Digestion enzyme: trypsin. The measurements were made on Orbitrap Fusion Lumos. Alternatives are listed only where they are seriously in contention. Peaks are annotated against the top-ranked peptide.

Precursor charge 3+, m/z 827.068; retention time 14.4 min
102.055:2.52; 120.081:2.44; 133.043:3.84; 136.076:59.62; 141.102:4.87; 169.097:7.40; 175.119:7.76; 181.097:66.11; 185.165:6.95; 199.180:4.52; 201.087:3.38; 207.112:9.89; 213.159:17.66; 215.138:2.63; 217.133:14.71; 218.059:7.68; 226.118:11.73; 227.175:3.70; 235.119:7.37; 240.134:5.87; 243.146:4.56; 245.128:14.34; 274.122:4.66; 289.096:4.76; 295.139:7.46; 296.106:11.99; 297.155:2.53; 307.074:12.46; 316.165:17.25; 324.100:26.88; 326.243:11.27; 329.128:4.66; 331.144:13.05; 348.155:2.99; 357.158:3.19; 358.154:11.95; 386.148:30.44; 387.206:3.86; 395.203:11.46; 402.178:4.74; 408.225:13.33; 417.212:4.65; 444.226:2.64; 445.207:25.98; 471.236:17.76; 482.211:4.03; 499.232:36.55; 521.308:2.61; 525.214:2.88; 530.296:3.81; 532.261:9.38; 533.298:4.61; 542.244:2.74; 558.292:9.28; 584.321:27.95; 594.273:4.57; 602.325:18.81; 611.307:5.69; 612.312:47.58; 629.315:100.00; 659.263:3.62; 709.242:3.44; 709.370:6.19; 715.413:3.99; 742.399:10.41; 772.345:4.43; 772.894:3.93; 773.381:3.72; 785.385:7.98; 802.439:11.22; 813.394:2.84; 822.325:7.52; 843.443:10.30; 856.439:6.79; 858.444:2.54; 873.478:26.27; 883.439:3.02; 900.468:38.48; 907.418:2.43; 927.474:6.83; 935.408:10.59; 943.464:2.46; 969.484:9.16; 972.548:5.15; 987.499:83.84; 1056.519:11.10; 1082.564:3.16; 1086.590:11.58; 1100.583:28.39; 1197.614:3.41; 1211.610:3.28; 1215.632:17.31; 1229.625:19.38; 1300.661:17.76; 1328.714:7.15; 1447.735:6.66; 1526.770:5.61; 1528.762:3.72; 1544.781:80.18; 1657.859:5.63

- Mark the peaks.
  175.119 = y1 +R | 395.203 = y3 +GY | 532.261 = y4 +H | 629.315 = y5 +P | 742.399 = y6 +I | 843.443 = y7 +T | 900.468 = y8 +G | 987.499 = y9 +S | 1100.583 = y10 +I | 1229.625 = y11 +E | 1300.661 = y12 +A | 1447.735 = y13 +F | 1544.781 = y14 +P | 772.894 = y14++ | 1657.859 = y15 +L | 324.100 = b2 +YC[+57.0215] | 709.242 = b6 | 822.325 = b7 +L | 935.408 = b8 +L | 883.439 = y8-NH3 | 969.484 = y9-H2O | 1082.564 = y10-H2O | 1211.610 = y11-H2O | 1526.770 = y14-H2O | 296.106 = a2 | 907.418 = a8 | 141.102 = int. PA-CO | 169.097 = int. PA | 199.180 = int. LL-CO | 201.087 = int. AE | 215.138 = int. TI | 217.133 = int. PF-CO | 218.059 = int. GC[+57.0215] | 226.118 = int. PAG | 227.175 = int. LL | 235.119 = int. PH | 245.128 = int. PF | 274.122 = int. C[+57.0215]L | 289.096 = int. AGC[+57.0215] | 316.165 = int. PFA | 329.128 = int. C[+57.0215]PA | 331.144 = int. GC[+57.0215]L | 348.155 = int. FAE | 386.148 = int. C[+57.0215]PAG | 387.206 = int. C[+57.0215]LL | 402.178 = int. AGC[+57.0215]L | 444.226 = int. GC[+57.0215]LL | 445.207 = int. PFAE | 499.232 = int. PAGC[+57.0215]L | 558.292 = int. PFAEI | 612.312 = int. PAGC[+57.0215]LL | 102.055 = E immonium | 120.081 = F immonium | 133.043 = C(cam) immonium | 136.076 = Y immonium

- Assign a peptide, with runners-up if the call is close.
  YC[+57.0215]PAGC[+57.0215]LLPFAEISGTIPHGYR
Estimated confidence: almost certain
Alternatives: none

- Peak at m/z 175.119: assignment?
  m/z 175.119 represents y1, namely the last residue (R), charge 1+.